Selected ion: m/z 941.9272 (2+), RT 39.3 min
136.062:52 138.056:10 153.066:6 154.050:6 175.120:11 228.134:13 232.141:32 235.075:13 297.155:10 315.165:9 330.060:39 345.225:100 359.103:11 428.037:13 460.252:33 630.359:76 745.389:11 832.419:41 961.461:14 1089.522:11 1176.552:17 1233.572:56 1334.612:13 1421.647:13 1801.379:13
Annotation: y1 at 175.120; b2 at 228.134; y2 at 232.141; internal-SM[Oxidation] at 235.075; b3-H2O at 297.155; b3 at 315.165; y3 at 345.225; y4 at 460.252; y6 at 630.359; y7 at 745.389; y8 at 832.419; y9 at 961.461; y10 at 1089.522; y11 at 1176.552; y12 at 1233.572; y13 at 1334.612; y14 at 1421.647
Proposed peptide: LNSM[Oxidation]STGSQESDGIDLGR
Chance of being right: 99%
Modifications: oxidation on M4
Molecular formula: C73H123N23O33S
Calculated monoisotopic mass: 1881.8374 Da
Precursor mass error: +1.3 ppm
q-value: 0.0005
Residues the ladder does not order: L1-N2, G13-I14

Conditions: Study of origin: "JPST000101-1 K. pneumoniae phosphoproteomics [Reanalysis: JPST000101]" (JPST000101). The sample was sourced from Klebsiella pneumoniae. The sample: extract: phosphopeptide enrichment. The digestion used trypsin. Instrument of acquisition: TripleTOF 5600.